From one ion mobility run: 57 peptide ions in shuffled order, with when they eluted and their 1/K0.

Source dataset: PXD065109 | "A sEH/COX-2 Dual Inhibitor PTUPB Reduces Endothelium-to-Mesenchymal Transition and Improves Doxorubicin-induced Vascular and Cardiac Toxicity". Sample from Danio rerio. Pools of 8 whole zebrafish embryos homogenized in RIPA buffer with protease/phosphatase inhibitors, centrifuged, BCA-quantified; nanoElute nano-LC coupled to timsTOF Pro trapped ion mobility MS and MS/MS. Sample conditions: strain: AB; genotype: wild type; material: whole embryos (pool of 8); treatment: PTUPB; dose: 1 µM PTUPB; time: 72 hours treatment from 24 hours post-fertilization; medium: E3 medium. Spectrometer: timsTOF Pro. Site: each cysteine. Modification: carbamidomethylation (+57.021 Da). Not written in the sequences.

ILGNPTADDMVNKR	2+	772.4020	62.8	1.029
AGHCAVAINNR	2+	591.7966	19.9	0.865
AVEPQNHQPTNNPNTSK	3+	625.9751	18.2	0.784
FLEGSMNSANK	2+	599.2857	26.5	0.870
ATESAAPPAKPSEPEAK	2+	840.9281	21.1	1.012
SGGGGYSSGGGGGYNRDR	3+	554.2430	17.9	0.774
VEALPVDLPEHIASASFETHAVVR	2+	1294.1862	68.4	1.329
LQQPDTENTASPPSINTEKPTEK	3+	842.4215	56.2	0.919
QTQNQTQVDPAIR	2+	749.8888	24.9	0.953
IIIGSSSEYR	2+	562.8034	29.7	0.869
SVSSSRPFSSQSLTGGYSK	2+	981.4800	62.3	1.138
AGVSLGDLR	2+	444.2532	34.2	0.774
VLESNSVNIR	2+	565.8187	27.7	0.855
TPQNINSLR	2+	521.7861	24.8	0.857
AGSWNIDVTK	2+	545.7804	54.2	0.823
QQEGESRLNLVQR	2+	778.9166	26.8	1.008
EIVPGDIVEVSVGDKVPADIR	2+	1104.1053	67.8	1.294
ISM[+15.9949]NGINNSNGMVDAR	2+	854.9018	40.9	1.019
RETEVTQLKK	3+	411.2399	18.9	0.708
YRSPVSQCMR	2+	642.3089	23.5	0.894
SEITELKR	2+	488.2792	22.7	0.802
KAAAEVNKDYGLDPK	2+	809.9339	24.0	1.064
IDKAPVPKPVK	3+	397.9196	22.3	0.766
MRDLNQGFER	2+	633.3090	62.9	0.900
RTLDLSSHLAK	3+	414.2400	27.2	0.735
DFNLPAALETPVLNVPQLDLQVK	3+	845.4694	67.6	0.940
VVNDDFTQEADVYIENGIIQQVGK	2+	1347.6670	66.1	1.298
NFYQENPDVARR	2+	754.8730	26.1	0.973
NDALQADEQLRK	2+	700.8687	24.4	0.965
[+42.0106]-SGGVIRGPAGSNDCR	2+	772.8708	25.3	0.984
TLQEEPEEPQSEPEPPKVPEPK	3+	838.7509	57.7	0.921
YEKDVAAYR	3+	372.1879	21.2	0.725
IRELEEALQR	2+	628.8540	67.7	0.900
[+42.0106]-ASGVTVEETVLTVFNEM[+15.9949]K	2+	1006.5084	66.6	1.257
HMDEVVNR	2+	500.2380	19.6	0.810
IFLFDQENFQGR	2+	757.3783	67.5	0.996
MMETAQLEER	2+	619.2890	28.1	0.875
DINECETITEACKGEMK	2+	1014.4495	56.5	1.129
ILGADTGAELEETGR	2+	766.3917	52.7	0.980
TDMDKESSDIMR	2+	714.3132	25.2	0.947
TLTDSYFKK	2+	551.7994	28.0	0.871
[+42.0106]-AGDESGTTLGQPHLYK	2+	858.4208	49.9	1.082
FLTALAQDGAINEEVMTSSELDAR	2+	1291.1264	66.5	1.299
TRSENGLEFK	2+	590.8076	24.2	0.865
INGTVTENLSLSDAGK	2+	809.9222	51.0	1.017
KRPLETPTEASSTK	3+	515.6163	20.1	0.768
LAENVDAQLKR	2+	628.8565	25.7	0.928
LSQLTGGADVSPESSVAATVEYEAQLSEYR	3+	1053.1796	65.0	1.226
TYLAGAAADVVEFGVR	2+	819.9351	67.4	1.033
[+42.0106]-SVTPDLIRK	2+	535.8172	54.9	0.841
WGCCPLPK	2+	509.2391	31.0	0.809
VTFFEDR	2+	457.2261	33.9	0.757
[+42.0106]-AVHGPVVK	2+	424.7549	25.1	0.774
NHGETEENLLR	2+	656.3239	24.7	0.903
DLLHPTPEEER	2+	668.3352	60.2	0.937
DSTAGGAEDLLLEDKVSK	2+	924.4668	61.7	1.156
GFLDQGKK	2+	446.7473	23.1	0.766